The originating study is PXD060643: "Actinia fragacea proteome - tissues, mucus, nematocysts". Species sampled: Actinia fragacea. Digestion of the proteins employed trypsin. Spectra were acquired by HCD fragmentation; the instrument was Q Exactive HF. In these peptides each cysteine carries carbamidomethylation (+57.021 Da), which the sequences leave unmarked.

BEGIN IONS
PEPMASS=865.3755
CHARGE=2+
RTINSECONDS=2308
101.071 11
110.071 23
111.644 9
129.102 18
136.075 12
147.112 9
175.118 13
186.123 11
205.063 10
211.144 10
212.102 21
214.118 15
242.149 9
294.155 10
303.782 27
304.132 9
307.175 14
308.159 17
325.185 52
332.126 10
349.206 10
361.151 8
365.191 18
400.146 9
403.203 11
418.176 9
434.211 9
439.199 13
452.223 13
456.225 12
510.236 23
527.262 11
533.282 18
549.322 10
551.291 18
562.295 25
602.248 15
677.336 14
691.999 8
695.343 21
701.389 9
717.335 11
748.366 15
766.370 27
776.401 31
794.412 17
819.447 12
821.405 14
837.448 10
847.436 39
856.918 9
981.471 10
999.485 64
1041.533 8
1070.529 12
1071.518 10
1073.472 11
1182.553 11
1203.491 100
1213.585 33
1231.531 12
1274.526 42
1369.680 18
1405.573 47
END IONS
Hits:
1. NPIMAPCNDQWGNGR (99%)
Chemical formula: C71H108N24O23S2; Error: -5.6 ppm; Share of listed intensity explained: 36%; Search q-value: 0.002; Protein: Ferritin (LOC116295309, A0A6P8HU65); Neutral mass: 1728.736 Da; Specificity: one end was not made by the enzyme; Order not shown by the fragments: N1-P2, P6-D9, Q10-W11, G12-G14
Fragment matches: [(175.118, "y(1)"), (403.203, "y(4)"), (717.335, "y(6)"), (1203.491, "y(10)"), (602.248, "y(10)^2"), (1274.526, "y(11)"), (1405.573, "y(12)"), (212.102, "b(2)"), (325.185, "b(3)"), (456.225, "b(4)"), (527.262, "b(5)"), (307.175, "b(3)-H2O"), (308.159, "b(3)-NH3"), (439.199, "b(4)-NH3"), (510.236, "b(5)-NH3"), (101.071, "Imm-Q")]